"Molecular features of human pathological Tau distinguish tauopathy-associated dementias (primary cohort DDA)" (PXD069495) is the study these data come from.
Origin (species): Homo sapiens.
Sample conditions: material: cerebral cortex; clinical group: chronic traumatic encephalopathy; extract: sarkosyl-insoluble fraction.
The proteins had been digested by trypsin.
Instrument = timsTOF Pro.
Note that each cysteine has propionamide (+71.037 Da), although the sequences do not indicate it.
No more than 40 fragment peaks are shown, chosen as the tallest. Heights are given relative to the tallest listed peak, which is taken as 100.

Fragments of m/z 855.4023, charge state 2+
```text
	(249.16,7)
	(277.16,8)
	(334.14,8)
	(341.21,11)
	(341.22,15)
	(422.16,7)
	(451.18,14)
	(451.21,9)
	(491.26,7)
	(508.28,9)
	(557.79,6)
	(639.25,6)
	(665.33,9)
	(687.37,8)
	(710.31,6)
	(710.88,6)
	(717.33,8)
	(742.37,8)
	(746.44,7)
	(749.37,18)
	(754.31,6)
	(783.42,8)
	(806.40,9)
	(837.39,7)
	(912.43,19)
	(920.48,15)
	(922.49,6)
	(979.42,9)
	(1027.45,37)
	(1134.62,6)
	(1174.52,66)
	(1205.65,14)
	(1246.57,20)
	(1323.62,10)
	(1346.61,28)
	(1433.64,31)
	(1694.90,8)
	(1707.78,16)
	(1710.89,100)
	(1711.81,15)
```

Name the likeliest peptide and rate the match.
IYSTAFDYFSCPPK
Posterior probability: 99%

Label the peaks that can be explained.
249.16: a2 | 277.16: b2 | 334.14: internal AFD | 341.22: y3 | 665.33: b6-H2O | 717.33: y12++ | 749.37: y6 | 912.43: y7 | 1027.45: y8 | 1174.52: y9 | 1346.61: y11 | 1433.64: y12

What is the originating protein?
Putative inactive phosphatidylinositol 4-kinase alpha-like protein P1 (PI4KAP1, Q8N8J0), residues 121 to 134; number of other genes with the same peptide: 2.

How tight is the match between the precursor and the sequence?
Theory gives m/z 855.3976; the error is then +5.5 ppm.

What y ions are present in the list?
y3, y6, y7, y8, y9, y11 and y12.